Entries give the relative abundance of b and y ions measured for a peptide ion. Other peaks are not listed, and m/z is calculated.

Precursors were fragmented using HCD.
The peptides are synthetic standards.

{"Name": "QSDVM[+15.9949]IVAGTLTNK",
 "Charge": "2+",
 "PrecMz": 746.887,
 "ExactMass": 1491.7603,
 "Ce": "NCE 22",
 "msms": [[1364.709,7,"y13"],[1277.677,13,"y12"],[1232.619,6,"b12"],[1162.650,8,"y11"],[1063.582,48,"y10"],[916.546,44,"y9"],[860.418,12,"b8"],[803.462,89,"y8"],[789.381,18,"b7"],[704.394,100,"y7"],[690.313,16,"b6"],[639.342,5,"y12++"],[633.357,59,"y6"],[577.229,15,"b5"],[576.335,8,"y5"],[532.294,6,"y10++"],[475.287,18,"y4"],[430.193,21,"b4"],[362.203,21,"y3"],[331.125,9,"b3"],[261.156,13,"y2"],[216.098,16,"b2"],[147.113,10,"y1"]]}

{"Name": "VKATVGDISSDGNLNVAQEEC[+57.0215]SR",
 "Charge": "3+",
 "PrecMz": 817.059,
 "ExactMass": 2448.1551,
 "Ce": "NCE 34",
 "msms": [[1244.612,10,"b13"],[1092.474,34,"y9"],[1014.498,33,"b20++"],[978.431,22,"y8"],[879.362,100,"y7"],[808.325,42,"y6"],[784.456,7,"b8"],[680.267,23,"y5"],[679.352,10,"b14++"],[671.372,7,"b7"],[551.224,23,"y4"],[499.324,6,"b5"],[422.182,21,"y3"],[262.151,8,"y2"],[228.171,10,"b2"],[175.119,36,"y1"]]}

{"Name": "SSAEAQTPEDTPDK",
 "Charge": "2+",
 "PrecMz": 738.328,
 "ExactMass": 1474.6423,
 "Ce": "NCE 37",
 "msms": [[1101.506,26,"y10"],[902.410,38,"y8"],[801.362,100,"y7"],[575.267,9,"y5"],[460.240,44,"y4"],[446.188,8,"b5"],[375.151,25,"b4"],[359.193,78,"y3"],[262.140,20,"y2"],[246.108,11,"b3"],[175.071,15,"b2"],[147.113,7,"y1"]]}

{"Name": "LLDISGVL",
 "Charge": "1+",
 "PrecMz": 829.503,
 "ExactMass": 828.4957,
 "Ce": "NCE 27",
 "msms": [[698.408,82,"b7"],[603.335,7,"y6"],[599.340,31,"b6"],[542.318,34,"b5"],[488.308,10,"y5"],[455.286,24,"b4"],[375.224,20,"y4"],[342.202,100,"b3"],[288.192,4,"y3"],[231.170,5,"y2"],[227.175,11,"b2"]]}

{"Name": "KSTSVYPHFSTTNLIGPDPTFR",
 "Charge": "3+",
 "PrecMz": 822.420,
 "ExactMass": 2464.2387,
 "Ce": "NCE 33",
 "msms": [[1799.907,2,"y16"],[1565.796,4,"y14"],[1563.780,1,"b14"],[1450.696,3,"b13"],[1418.727,7,"y13"],[1331.695,4,"y12"],[1235.605,2,"b11"],[1230.648,6,"y11"],[1169.079,2,"y21++"],[1134.558,2,"b10"],[1129.600,6,"y10"],[1047.526,4,"b9"],[1015.557,5,"y9"],[973.486,1,"b18++"],[902.473,29,"y8"],[900.457,11,"b8"],[851.931,3,"y15++"],[789.389,65,"y7"],[783.402,4,"y14++"],[782.394,13,"b14++"],[763.398,4,"b7"],[732.367,17,"y6"],[725.852,19,"b13++"],[668.830,2,"b12++"],[666.351,11,"y12++"],[666.346,11,"b6"],[635.315,4,"y5"],[618.306,3,"b11++"],[567.783,4,"b10++"],[524.267,4,"b9++"],[520.288,100,"y4"],[503.282,9,"b5"],[451.740,2,"y8++"],[450.732,10,"b8++"],[423.235,1,"y3"],[395.198,3,"y7++"],[366.687,4,"y6++"],[322.187,2,"y2"],[317.182,1,"b3"],[216.134,4,"b2"],[175.119,6,"y1"]]}

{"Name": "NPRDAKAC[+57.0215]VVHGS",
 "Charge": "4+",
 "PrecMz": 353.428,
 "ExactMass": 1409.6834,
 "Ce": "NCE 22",
 "msms": [[729.335,2,"y7"],[658.298,3,"y6"],[522.251,6,"y10++"],[498.267,6,"y5"],[464.737,7,"y9++"],[432.887,100,"y12+++"],[429.219,6,"y8++"],[400.536,4,"y11+++"],[399.199,43,"y4"],[365.171,2,"y7++"],[310.160,2,"y9+++"],[300.130,13,"y3"],[163.071,5,"y2"],[106.050,8,"y1"]]}

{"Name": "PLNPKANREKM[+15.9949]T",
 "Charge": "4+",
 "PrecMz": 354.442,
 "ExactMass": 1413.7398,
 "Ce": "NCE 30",
 "msms": [[993.515,2,"y8"],[865.420,17,"y7"],[794.383,4,"y6"],[602.809,9,"y10++"],[574.830,13,"b10++"],[545.787,81,"y9++"],[510.783,4,"b9++"],[497.261,23,"y8++"],[446.262,4,"b8++"],[439.903,9,"y11+++"],[433.213,33,"y7++"],[432.568,5,"b11+++"],[422.240,17,"b4"],[402.208,16,"y10+++"],[397.695,5,"y6++"],[395.196,4,"y3"],[383.556,48,"b10+++"],[364.194,19,"y9+++"],[340.858,11,"b9+++"],[325.187,100,"b3"],[311.190,3,"b6++"],[297.843,5,"b8+++"],[275.671,9,"b5++"],[267.101,13,"y2"],[211.144,77,"b2"],[120.066,41,"y1"]]}

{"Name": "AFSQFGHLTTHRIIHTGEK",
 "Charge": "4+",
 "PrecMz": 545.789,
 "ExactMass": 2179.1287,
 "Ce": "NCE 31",
 "msms": [[981.519,1,"y17++"],[873.974,21,"y15++"],[873.963,21,"b15++"],[800.439,16,"y14++"],[771.929,5,"y13++"],[703.704,17,"y18+++"],[703.399,10,"y12++"],[692.349,2,"b12++"],[654.682,100,"y17+++"],[646.857,10,"y11++"],[625.671,5,"y16+++"],[596.333,3,"y10++"],[582.985,15,"y15+++"],[582.978,15,"b15+++"],[571.283,3,"y5"],[545.769,28,"b10++"],[533.962,5,"y14+++"],[514.955,1,"y13+++"],[434.225,5,"y4"],[333.177,3,"y3"],[306.145,2,"b3"],[219.113,14,"b2"],[147.113,7,"y1"]]}